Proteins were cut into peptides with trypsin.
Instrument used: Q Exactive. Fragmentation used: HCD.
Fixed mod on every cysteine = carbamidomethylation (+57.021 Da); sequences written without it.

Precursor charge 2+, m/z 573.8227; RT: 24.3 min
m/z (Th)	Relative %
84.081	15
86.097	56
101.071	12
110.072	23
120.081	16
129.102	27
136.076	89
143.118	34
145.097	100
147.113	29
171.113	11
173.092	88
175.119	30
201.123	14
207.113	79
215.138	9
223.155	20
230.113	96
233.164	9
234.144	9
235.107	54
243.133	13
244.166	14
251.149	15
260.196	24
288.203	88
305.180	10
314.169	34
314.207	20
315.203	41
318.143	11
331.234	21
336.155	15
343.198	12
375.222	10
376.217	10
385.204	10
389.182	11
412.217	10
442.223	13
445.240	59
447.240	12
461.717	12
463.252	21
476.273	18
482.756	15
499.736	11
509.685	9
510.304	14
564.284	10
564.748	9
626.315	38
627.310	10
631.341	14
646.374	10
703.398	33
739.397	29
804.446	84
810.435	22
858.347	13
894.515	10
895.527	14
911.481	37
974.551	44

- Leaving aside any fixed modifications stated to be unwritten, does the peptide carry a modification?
  No, there is none to report.

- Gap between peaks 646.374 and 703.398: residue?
  The gap is 57.024, which matches glycine (G), residue mass 57.021.

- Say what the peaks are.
  84.081 is imm(K-NH3) | 86.097 is imm(L/I) | 129.102 is y1-H2O | 145.097 is a2 | 147.113 is y1 | 173.092 is b2 | 230.113 is b3 | 315.203 is a4 | 343.198 is b4 | 375.222 is y3 | 476.273 is y4 | 646.374 is y6 | 703.398 is y7 | 804.446 is y8 | 974.551 is y10

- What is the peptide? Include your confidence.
  TAGITGAVTVEK 0.99
Likely interfering peptide: YATALYSAASK [z=2] - 234.144 is y2 | 235.107 is b2 | 305.180 is y3 | 336.155 is b3 | 376.217 is y4 | 463.252 is y5 | 626.315 is y6 | 739.397 is y7 | 810.435 is y8 | 911.481 is y9